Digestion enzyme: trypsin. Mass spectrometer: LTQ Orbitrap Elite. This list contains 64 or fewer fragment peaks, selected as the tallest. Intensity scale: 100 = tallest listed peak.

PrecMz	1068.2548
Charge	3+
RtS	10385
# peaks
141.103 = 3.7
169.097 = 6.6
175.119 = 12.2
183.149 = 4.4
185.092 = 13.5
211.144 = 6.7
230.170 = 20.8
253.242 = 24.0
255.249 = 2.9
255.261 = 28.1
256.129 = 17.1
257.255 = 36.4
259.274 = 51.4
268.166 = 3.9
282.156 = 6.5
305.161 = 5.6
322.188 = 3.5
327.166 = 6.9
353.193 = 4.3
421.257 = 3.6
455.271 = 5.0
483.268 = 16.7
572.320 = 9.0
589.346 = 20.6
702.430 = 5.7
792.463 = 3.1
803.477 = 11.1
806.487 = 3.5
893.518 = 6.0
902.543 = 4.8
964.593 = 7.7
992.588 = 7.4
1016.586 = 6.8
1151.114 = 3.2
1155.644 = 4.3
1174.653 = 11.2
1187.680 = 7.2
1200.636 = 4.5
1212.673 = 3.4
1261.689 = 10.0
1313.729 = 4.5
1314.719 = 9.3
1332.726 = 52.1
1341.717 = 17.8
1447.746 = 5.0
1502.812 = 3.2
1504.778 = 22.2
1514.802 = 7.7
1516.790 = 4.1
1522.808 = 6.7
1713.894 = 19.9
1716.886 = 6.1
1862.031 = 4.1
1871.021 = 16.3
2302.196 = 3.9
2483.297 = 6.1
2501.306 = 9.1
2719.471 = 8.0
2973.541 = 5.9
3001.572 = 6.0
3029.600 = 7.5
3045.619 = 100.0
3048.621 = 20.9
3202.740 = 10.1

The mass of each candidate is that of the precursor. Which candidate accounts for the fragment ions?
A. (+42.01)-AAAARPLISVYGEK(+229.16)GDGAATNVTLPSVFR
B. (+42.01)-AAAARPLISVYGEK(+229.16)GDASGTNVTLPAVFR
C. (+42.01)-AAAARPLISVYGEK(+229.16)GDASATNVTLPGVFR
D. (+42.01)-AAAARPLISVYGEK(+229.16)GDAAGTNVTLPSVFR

B.

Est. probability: 99%
Identified fragments: y1 at 175.119, y2 at 322.188, y3 at 421.257, y5 at 589.346, y6 at 702.430, y7 at 803.477, y8 at 902.543, y9 at 1016.586, y11 at 1174.653, y12 at 1261.689, y13 at 1332.726, y14 at 1447.746, y15 at 1504.778, y16 at 1862.031, b2 at 185.092, b3 at 256.129, b4 at 327.166, b5 at 483.268, b8 at 806.487, b9 at 893.518, b10 at 992.588, b11 at 1155.644, b12 at 1212.673, b13 at 1341.717, b16 at 1871.021, b21 2+ at 1151.114, b22 2+ at 1200.636, b23 at 2501.306, y2-NH3 at 305.161, y5-NH3 at 572.320, y13-H2O at 1314.719, b23-H2O at 2483.297, a5 at 455.271, a10 at 964.593, parent at 3202.740, int. PA-CO at 141.103, int. PA at 169.097, int. PL-CO at 183.149, int. PL at 211.144, int. PAV at 268.166, cleaved tag at 230.170